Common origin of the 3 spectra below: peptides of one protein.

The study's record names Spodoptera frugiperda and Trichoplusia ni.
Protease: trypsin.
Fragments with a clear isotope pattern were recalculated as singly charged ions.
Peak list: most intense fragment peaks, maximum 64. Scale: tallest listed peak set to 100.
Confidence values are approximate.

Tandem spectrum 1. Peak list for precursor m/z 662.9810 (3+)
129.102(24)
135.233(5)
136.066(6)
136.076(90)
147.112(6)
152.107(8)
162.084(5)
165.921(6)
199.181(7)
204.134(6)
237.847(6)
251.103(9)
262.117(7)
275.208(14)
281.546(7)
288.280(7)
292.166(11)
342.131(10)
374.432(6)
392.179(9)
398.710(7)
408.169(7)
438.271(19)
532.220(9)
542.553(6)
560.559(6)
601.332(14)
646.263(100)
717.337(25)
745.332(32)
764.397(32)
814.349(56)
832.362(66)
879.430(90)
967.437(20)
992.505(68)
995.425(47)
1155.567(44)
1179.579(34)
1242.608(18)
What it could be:
- MRDENVSYIDYYYKK [99%]
Fragment ions:
129.102(24) "y1-H2O"
135.233(5) "unassigned"
136.066(6) "b2-NH3 2+"
136.076(90) "imm Y"
147.112(6) "y1"
152.107(8) "unassigned"
162.084(5) "unassigned"
165.921(6) "unassigned"
199.181(7) "unassigned"
204.134(6) "unassigned"
237.847(6) "unassigned"
251.103(9) "int SY"
262.117(7) "unassigned"
275.208(14) "y2"
281.546(7) "unassigned"
288.280(7) "unassigned"
292.166(11) "int YK"
342.131(10) "unassigned"
374.432(6) "unassigned"
392.179(9) "int YID"
398.710(7) "unassigned"
408.169(7) "b7-NH3 2+"
438.271(19) "y3"
532.220(9) "b4"
542.553(6) "unassigned"
560.559(6) "unassigned"
601.332(14) "y4"
646.263(100) "b5"
717.337(25) "a6"
745.332(32) "b6"
764.397(32) "y5"
814.349(56) "b7-H2O"
832.362(66) "b7"
879.430(90) "y6"
967.437(20) "unassigned"
992.505(68) "y7"
995.425(47) "b8"
1155.567(44) "y8"
1179.579(34) "unassigned"
1242.608(18) "y9"

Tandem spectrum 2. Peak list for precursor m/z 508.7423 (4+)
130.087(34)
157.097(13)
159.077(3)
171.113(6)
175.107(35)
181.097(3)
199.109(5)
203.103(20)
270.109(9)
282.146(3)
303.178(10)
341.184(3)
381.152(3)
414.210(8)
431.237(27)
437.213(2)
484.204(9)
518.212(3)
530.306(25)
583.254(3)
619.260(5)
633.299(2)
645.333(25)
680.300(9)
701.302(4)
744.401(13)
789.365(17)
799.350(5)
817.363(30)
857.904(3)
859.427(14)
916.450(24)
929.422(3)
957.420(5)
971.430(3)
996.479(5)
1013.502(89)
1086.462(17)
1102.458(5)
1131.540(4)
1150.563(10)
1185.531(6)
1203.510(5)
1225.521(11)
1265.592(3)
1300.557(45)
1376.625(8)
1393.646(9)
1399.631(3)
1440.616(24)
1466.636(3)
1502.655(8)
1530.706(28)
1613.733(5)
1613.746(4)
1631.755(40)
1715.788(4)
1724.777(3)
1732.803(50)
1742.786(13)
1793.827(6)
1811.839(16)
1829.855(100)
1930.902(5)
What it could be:
- TTPTTHQDHPGDVDVQQR [99%]
Fragment ions:
130.087(34) "unassigned"
157.097(13) "unassigned"
159.077(3) "unassigned"
171.113(6) "int TP-CO"
175.107(35) "a2"
181.097(3) "int TP-H2O"
199.109(5) "int TP"
203.103(20) "b2"
270.109(9) "int PGD"
282.146(3) "b3-H2O"
303.178(10) "y2"
341.184(3) "unassigned"
381.152(3) "int HQD"
414.210(8) "y3-NH3"
431.237(27) "y3"
437.213(2) "int PTTH"
484.204(9) "int PGDVD"
518.212(3) "int HQDH"
530.306(25) "y4"
583.254(3) "unassigned"
619.260(5) "unassigned"
633.299(2) "y11 2+"
645.333(25) "y5"
680.300(9) "int PTTHQD"
701.302(4) "unassigned"
744.401(13) "y6"
789.365(17) "unassigned"
799.350(5) "unassigned"
817.363(30) "unassigned"
857.904(3) "y15-H2O 2+"
859.427(14) "y7"
916.450(24) "y8"
929.422(3) "b17 2+"
957.420(5) "unassigned"
971.430(3) "unassigned"
996.479(5) "y9-NH3"
1013.502(89) "y9"
1086.462(17) "unassigned"
1102.458(5) "unassigned"
1131.540(4) "unassigned"
1150.563(10) "y10"
1185.531(6) "unassigned"
1203.510(5) "unassigned"
1225.521(11) "unassigned"
1265.592(3) "y11"
1300.557(45) "unassigned"
1376.625(8) "y12-NH3"
1393.646(9) "y12"
1399.631(3) "unassigned"
1440.616(24) "unassigned"
1466.636(3) "unassigned"
1502.655(8) "b14"
1530.706(28) "y13"
1613.733(5) "unassigned"
1613.746(4) "y14-H2O"
1631.755(40) "y14"
1715.788(4) "y15-NH3"
1724.777(3) "unassigned"
1732.803(50) "y15"
1742.786(13) "unassigned"
1793.827(6) "unassigned"
1811.839(16) "y16-H2O"
1829.855(100) "y16"
1930.902(5) "y17"

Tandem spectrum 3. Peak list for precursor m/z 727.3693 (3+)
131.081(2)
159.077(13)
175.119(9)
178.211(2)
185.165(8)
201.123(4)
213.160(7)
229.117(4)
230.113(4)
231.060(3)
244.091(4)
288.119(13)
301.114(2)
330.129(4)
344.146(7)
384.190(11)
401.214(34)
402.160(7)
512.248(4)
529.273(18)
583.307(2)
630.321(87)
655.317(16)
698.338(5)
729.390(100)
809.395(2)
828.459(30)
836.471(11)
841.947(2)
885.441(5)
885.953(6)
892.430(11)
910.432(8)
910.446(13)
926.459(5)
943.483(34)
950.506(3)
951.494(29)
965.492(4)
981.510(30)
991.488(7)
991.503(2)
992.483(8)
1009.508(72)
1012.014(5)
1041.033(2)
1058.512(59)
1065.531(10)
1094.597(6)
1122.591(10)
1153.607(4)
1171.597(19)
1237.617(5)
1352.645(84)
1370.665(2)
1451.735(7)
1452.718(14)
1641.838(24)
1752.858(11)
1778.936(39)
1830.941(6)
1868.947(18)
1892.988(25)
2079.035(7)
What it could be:
- TGENPRPGTVIDDVVTQPER [99%]
Fragment ions:
131.081(2) "a2"
159.077(13) "b2"
175.119(9) "y1"
178.211(2) "unassigned"
185.165(8) "int VI-CO"
201.123(4) "int TV"
213.160(7) "int VI"
229.117(4) "int ID"
230.113(4) "int TQ"
231.060(3) "int DD"
244.091(4) "int EN"
288.119(13) "b3"
301.114(2) "int GEN"
330.129(4) "int DDV"
344.146(7) "int IDD"
384.190(11) "y3-NH3"
401.214(34) "y3"
402.160(7) "b4"
512.248(4) "y4-NH3"
529.273(18) "y4"
583.307(2) "int PGTVID"
630.321(87) "y5"
655.317(16) "b6"
698.338(5) "unassigned"
729.390(100) "y6"
809.395(2) "b8"
828.459(30) "y7"
836.471(11) "unassigned"
841.947(2) "unassigned"
885.441(5) "unassigned"
885.953(6) "unassigned"
892.430(11) "b9-H2O"
910.432(8) "b9"
910.446(13) "unassigned"
926.459(5) "y8-NH3"
943.483(34) "y8"
950.506(3) "unassigned"
951.494(29) "unassigned"
965.492(4) "unassigned"
981.510(30) "a10"
991.488(7) "unassigned"
991.503(2) "b10-H2O"
992.483(8) "b10-NH3"
1009.508(72) "b10"
1012.014(5) "unassigned"
1041.033(2) "unassigned"
1058.512(59) "y9"
1065.531(10) "unassigned"
1094.597(6) "a11"
1122.591(10) "b11"
1153.607(4) "unassigned"
1171.597(19) "y10"
1237.617(5) "b12"
1352.645(84) "b13"
1370.665(2) "unassigned"
1451.735(7) "unassigned"
1452.718(14) "unassigned"
1641.838(24) "unassigned"
1752.858(11) "unassigned"
1778.936(39) "y16"
1830.941(6) "unassigned"
1868.947(18) "unassigned"
1892.988(25) "y17"
2079.035(7) "y19"

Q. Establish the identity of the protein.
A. Piwi-like protein Siwi (LOC113497222, A0A7E5VWI4, Trichoplusia ni).

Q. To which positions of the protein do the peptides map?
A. TTPTTHQDHPGDVDVQQR (79-96), MRDENVSYIDYYYKK (376-390), TGENPRPGTVIDDVVTQPER (797-816).

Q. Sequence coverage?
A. 6%, that is 53 of 903 residues.